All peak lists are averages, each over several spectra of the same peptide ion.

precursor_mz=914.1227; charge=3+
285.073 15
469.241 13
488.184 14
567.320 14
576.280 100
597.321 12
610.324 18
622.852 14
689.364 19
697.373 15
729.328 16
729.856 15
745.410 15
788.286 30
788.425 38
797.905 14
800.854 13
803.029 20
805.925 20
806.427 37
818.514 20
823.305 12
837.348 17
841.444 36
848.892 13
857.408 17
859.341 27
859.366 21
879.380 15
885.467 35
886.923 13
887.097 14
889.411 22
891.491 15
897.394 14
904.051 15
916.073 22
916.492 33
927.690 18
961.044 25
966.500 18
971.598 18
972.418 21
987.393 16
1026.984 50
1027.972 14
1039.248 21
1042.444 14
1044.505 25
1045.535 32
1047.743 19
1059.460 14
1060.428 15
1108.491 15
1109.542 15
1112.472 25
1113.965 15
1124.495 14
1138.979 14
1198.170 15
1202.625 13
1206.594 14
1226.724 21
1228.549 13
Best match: NSEQAEEALSAPEQLVQQVLSAGWR 0.90
Theoretical neutral mass: 2739.3464 Da
Bond coverage: 9 of 24
Peak identities: y5 (576.280) | y6 (689.364) | b7 (788.286) | y7 (788.425) | y14++ (805.925) | y14++ isotope (806.427) | y15++ (841.444) | b8 (859.341) | y8 (916.492) | b9 (972.418) | b10-NH3 (1042.444) | b10 (1059.460) | b11-H2O (1112.472)

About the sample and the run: Taxonomy: Zea mays. Fragmentation technique: CID.